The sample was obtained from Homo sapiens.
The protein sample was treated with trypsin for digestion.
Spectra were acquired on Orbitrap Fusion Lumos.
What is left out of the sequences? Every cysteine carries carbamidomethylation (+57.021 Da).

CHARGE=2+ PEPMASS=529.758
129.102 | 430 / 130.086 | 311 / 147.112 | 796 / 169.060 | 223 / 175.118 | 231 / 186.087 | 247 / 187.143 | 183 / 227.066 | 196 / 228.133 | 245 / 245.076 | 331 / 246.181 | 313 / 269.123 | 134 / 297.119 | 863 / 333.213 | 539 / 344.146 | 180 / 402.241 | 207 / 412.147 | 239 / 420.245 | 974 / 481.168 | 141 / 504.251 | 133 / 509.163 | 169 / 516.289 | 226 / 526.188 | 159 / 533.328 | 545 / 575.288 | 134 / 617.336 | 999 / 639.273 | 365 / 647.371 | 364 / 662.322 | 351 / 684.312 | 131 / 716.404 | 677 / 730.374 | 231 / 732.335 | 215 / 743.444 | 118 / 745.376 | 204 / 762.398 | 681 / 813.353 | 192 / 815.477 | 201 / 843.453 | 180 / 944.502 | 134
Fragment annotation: 129.102 [y1-H2O] | 130.086 [y1-NH3] | 147.112 [y1] | 169.060 [b2] | 186.087 [internal GQ] | 228.133 [internal NL] | 246.181 [y2] | 269.123 [a3] | 297.119 [b3] | 333.213 [y3] | 412.147 [b4] | 420.245 [y4] | 509.163 [b5-NH3] | 526.188 [b5] | 533.328 [y5] | 639.273 [b6] | 647.371 [y6] | 745.376 [y7-NH3] | 762.398 [y7]
Leading candidate: (pyro)-QGQDNLSSVK
How sure: very high
Mods: cyclisation to pyroglutamate on the N-terminus; Formula: C43H71N13O18; Cleavages seen: 8 of 9; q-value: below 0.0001; Source protein: Endoplasmic reticulum resident protein 29 (ERP29, P30040); Protein positions: 183-192; Protein's organism: Homo sapiens; Observed mass: 1057.501 Da; Order not shown by the fragments: Q1-G2